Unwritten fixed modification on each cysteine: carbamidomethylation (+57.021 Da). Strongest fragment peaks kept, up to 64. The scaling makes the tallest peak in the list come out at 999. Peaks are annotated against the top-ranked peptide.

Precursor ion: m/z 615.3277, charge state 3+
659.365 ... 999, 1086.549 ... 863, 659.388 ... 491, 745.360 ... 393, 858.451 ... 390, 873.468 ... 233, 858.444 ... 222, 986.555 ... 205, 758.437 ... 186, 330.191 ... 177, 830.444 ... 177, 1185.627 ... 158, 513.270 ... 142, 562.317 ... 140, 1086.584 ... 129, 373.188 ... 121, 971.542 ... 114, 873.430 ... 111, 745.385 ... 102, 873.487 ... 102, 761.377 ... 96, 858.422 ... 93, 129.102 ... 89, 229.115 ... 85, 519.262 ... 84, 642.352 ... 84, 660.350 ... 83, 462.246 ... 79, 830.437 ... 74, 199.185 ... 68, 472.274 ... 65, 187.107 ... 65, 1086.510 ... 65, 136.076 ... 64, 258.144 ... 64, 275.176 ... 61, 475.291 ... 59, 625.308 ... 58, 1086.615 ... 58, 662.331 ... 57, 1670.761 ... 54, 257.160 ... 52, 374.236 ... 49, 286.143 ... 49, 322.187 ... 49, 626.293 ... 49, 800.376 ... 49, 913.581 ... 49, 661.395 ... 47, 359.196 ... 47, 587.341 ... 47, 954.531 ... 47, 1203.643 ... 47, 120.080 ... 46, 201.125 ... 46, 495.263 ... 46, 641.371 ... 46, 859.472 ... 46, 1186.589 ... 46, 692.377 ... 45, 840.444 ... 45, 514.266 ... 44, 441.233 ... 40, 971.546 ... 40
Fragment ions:
- 129.102: y1-H2O+
- 201.125: int TV
- 257.160: y2-H2O+
- 258.144: y2-NH3+
- 275.176: y2+
- 330.191: y6++
- 373.188: b7++
- 374.236: y3+
- 462.246: b4+
- 475.291: y4+
- 513.270: int PSTVQ
- 519.262: b5+
- 562.317: y5+
- 641.371: y6-H2O+
- 642.352: y6-NH3+
- 659.365: y6+
- 745.360: b7+
- 758.437: y7+
- 840.444: b8-H2O+
- 858.444: b8+
- 873.468: y8+
- 971.542: b9+
- 986.555: y9+
- 1086.549: b10+
- 1185.627: b11+
Best match: PNLHGPEILDVPSTVQK
Posterior probability: 99%
Modifications: none
Elemental formula: C82H134N22O26
Calculated monoisotopic mass: 1842.9840 Da
Precursor error: -12.3 ppm
Backbone bonds with an ion: 11 of 16

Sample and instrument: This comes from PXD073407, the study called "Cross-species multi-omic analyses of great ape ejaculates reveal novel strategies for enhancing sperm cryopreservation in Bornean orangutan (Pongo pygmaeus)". Organisms in this study: Pan troglodytes and Pongo pygmaeus. Recorded for this sample: material: seminal plasma. Cleavage enzyme: trypsin. Instrument: Orbitrap Fusion.